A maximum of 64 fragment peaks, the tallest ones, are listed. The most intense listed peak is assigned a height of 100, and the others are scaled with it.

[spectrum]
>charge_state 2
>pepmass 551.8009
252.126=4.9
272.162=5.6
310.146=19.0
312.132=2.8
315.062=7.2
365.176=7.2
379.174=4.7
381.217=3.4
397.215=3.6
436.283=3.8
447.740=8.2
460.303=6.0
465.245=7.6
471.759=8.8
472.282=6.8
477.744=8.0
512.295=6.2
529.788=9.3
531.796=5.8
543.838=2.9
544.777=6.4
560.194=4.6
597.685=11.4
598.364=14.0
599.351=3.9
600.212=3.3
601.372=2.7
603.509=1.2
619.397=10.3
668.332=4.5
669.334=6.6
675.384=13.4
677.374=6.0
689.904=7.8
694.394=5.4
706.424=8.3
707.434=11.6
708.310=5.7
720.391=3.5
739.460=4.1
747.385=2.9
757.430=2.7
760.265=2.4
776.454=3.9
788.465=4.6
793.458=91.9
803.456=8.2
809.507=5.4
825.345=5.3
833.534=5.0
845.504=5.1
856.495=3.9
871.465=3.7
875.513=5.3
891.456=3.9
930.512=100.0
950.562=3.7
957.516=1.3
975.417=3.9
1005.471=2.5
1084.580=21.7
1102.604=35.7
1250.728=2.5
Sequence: TAHSSLALFR
Confidence in the match: firm
Modifications: none | Molecular formula: C49H79N15O14 | Monoisotopic mass: 1101.5931 Da | Precursor mass error: -5.3 ppm | Intensity explained: 46% | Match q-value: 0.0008 | Taxon: Mus musculus | Precursor neutral mass: 1101.587 Da | Order not fixed by the main ion series: T1-A2, L6-A7, L8-R10
Peak identities: {"y8": 930.512, "y7": 793.458, "parent": 1102.604, "b3": 310.146, "y5": 619.397, "y6": 706.424, "b4-H2O": 379.174, "b7": 668.332}

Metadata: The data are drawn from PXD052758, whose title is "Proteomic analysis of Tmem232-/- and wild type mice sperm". organism=Mus musculus. Sample conditions: material: sperm from caudal epididymis; time: 8 weeks old; multiplexed genotypes: Tmem232 knockout and wild type. Protease for the digest: trypsin. Measurements were performed with timsTOF Pro as the instrument. The software merged each recognised isotope cluster into one peak at charge 1.